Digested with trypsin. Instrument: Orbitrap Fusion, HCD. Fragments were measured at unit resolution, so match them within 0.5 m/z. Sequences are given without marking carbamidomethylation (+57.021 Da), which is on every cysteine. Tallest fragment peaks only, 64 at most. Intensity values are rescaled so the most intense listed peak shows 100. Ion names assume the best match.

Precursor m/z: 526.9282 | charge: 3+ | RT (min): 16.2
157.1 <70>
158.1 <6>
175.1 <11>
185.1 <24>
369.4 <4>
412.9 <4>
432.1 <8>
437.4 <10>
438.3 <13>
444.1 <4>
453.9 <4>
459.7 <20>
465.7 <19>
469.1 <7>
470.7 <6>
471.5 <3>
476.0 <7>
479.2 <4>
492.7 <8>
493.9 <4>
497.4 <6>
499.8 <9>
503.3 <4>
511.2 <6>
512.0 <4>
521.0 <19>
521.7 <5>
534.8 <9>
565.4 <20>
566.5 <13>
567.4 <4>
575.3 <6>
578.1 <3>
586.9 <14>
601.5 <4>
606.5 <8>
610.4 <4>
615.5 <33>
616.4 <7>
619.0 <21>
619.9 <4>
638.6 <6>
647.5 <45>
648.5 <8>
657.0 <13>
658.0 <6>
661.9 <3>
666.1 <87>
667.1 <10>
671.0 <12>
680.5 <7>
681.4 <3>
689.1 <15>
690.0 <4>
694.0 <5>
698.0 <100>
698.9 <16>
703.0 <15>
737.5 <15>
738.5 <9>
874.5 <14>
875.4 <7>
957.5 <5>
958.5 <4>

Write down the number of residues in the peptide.
It has 14 residues.

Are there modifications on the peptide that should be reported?
Yes, namely oxidation on M7.

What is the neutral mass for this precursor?
The m/z less the proton mass (1.00728), all multiplied by 3, is 1577.763 Da.

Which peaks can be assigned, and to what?
175.1: y1, 437.4: y3, 565.4: y4, 680.5: y5, 737.5: y6, 369.4: y6 2+, 874.5: y7, 511.2: y8 2+, 575.3: y9 2+, 619.0: y10 2+, 647.5: y11 2+, 432.1: y11 3+, 698.0: y12 2+, 465.7: y12 3+, 185.1: b2, 703.0: b13 2+, 689.1: y12-H2O 2+, 157.1: y1-H2O or a2, 521.0: parent-H2O 3+, 681.4: y5 iso1, 738.5: y6 iso1, 875.4: y7 iso1

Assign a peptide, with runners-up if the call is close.
  ALTGSQM[Oxidation]HGDKYVR (prob. 99%)

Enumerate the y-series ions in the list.
y1, y3, y4, y5, y6, y7, y8, y9, y10, y11 and y12.